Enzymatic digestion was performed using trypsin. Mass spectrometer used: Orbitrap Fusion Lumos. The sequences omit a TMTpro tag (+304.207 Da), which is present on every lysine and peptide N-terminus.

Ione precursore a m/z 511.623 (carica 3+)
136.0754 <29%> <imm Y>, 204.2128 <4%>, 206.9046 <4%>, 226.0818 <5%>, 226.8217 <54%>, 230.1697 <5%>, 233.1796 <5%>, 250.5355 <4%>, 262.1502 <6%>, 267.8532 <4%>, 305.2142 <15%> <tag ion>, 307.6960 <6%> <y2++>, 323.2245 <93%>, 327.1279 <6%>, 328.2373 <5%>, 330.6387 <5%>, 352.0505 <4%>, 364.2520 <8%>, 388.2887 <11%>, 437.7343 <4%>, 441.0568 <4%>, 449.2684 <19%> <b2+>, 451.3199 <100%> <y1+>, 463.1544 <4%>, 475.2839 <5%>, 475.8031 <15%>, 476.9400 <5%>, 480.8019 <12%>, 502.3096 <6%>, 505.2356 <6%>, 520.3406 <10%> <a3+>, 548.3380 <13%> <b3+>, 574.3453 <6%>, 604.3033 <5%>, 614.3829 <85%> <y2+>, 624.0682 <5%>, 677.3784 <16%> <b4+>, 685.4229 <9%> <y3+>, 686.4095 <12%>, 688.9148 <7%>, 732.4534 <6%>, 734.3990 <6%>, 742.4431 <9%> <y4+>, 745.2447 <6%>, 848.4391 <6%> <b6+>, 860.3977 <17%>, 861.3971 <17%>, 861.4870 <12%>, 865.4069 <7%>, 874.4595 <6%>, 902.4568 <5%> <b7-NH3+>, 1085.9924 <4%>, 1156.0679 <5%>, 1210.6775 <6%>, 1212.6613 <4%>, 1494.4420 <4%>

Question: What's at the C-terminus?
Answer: Lysine, written K.

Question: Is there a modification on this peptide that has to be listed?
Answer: The answer is no.

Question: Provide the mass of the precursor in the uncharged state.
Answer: First m/z − 1.00728, then × 3: 1531.847 Da.

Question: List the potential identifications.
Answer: GSVENGAYK
How sure: very high

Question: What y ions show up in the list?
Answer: y1, y2, y3 and y4.